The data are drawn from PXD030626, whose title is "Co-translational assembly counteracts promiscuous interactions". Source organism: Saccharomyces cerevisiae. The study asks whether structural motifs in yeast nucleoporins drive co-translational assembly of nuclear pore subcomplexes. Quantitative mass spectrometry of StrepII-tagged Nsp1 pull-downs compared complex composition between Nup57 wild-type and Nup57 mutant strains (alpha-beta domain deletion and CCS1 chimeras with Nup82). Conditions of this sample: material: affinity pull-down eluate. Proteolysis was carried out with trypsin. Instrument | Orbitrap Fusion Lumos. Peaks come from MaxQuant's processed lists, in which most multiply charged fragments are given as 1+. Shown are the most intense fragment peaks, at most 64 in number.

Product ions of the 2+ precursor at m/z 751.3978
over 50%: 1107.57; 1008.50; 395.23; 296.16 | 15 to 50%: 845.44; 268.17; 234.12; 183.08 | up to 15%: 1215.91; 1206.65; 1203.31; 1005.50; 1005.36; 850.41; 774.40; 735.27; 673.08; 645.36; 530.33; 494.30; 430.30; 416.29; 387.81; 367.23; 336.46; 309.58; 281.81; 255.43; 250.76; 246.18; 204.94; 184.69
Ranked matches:
1) [Gln->pyro-Glu]-QLLGVDANTLM[Oxidation]SLK, tentative
Observed mass: 1500.781 Da
Peaks accounted for: 1107.57: y10 | 1008.50: y9 | 395.23: b4 | 494.30: b5 | 367.23: a4